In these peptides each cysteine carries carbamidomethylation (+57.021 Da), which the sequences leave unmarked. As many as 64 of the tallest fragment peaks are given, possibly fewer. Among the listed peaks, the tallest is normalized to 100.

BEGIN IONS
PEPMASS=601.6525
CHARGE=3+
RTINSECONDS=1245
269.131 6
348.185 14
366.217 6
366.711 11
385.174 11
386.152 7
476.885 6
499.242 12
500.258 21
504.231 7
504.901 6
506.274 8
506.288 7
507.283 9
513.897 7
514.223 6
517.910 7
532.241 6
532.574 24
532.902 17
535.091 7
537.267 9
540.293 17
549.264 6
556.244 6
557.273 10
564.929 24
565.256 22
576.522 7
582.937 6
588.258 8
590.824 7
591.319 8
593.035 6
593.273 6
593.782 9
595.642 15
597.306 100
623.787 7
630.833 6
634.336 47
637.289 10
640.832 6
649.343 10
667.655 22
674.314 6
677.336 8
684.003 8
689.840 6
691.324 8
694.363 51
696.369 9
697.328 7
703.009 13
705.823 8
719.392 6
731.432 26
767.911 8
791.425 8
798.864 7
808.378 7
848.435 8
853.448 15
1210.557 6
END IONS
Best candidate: PGGGPGLSTPGGHPKPPHR
Match probability: 0.90
Calculated monoisotopic mass: 1801.9336 Da; Precursor error: +1.1 ppm; Bonds covered: 8 of 18; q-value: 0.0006; Species: Homo sapiens; Measured neutral mass: 1801.936 Da; Order not shown by the fragments: G6-L7, P10-H13, P14-K15, P16-R19
Fragment annotation: y6^2+ (366.217); y4 (506.288); y10^2+ (540.293); y11^2+ (590.824); precursor-H2O^3+ (595.642); y12^2+ (634.336); b15-NH3^2+ (640.832); b15^2+ (649.343); y14^2+ (719.392); y6 (731.432); y15^2+ (767.911); y18^2+ (853.448)

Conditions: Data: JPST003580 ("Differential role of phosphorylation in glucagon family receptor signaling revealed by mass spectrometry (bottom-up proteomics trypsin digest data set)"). The sample was obtained from Homo sapiens. The study asks which C-terminal tail residues of glucagon-family class B1 GPCRs (GCGR, GIPR, GLP-1R) become phosphorylated after agonist stimulation. In this bottom-up dataset, HEK293-derived cells transiently expressing FLAG-tagged GCGR or GIPR were stimulated for 10 min with 1 µM native peptide agonist or DMSO vehicle. In a further GCGR experiment, cells were treated with a biotinylated agonist or antagonist and the receptor was enriched on streptavidin. Receptors were immunoprecipitated or enriched and digested with trypsin for phosphopeptide quantification. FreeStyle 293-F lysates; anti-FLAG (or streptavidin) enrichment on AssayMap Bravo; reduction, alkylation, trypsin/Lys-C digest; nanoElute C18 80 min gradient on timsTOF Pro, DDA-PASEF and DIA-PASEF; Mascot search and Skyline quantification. Proteins were cut into peptides with trypsin.